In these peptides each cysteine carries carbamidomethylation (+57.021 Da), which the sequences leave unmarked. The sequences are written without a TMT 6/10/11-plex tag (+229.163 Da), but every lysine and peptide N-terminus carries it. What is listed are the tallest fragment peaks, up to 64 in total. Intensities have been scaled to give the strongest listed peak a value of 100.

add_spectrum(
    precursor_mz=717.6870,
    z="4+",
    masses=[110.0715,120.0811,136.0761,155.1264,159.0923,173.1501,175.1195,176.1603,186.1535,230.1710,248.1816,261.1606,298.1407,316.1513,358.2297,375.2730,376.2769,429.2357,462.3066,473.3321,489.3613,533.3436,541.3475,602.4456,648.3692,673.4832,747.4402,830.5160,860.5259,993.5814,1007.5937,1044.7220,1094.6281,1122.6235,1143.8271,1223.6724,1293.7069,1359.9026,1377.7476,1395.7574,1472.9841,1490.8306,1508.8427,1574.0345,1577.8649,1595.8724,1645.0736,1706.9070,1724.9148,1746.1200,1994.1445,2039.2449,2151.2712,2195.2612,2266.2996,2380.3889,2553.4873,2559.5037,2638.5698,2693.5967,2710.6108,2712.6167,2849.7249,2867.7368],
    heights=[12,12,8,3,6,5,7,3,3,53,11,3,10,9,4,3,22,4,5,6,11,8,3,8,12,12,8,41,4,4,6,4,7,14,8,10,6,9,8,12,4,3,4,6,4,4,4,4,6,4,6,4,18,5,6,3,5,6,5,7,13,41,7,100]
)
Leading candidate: QKDYETATLSEIKALLK (0.99)
Modifications: only the fixed ones
Theoretical neutral mass: 2866.7191 Da
Intensity explained: 59%
Backbone bonds with an ion: 14 of 16
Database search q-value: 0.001
From protein: Alpha-actinin-1 (ACTN1, P12814)
Position in protein: 419-435
Protein's organism: Homo sapiens
Annotated peaks: {"Imm-Y": 136.08, "intact tag": 230.17, "b1": 358.23, "y1": 376.28, "y2": 489.36, "y3": 602.45, "y4": 673.48, "b3": 830.52, "b4": 993.58, "a5": 1094.63, "b5": 1122.62, "y6": 1143.83, "b6": 1223.67, "y8": 1359.90, "b8-H2O": 1377.75, "b8": 1395.76, "y9": 1472.98, "b9-H2O": 1490.83, "b9": 1508.84, "y10": 1574.03, "b10-H2O": 1577.86, "b10": 1595.87, "y11": 1645.07, "b11-H2O": 1706.91, "b11": 1724.91, "y12": 1746.12, "b13": 2195.26, "b14": 2266.30, "parent": 2867.74}

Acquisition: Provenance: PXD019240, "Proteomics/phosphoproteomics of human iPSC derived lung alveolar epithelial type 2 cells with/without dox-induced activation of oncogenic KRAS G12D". The analysed material came from Homo sapiens. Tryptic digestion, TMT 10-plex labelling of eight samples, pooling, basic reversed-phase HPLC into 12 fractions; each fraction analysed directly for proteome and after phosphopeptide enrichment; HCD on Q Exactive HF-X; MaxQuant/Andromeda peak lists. Recorded for this sample: strain: iPSC line with NKX2-1 GFP and SFTPC tdTomato reporters; material: iPSC-derived alveolar epithelial type 2 cells; genotype: doxycycline-inducible KRAS G12D in AAVS1; extract: whole proteome; tmt mix: doxycycline vs vehicle. Proteins were cut into peptides with trypsin. For these measurements the instrument was Q Exactive HF-X. Note that fragments of known charge are reported as if singly charged.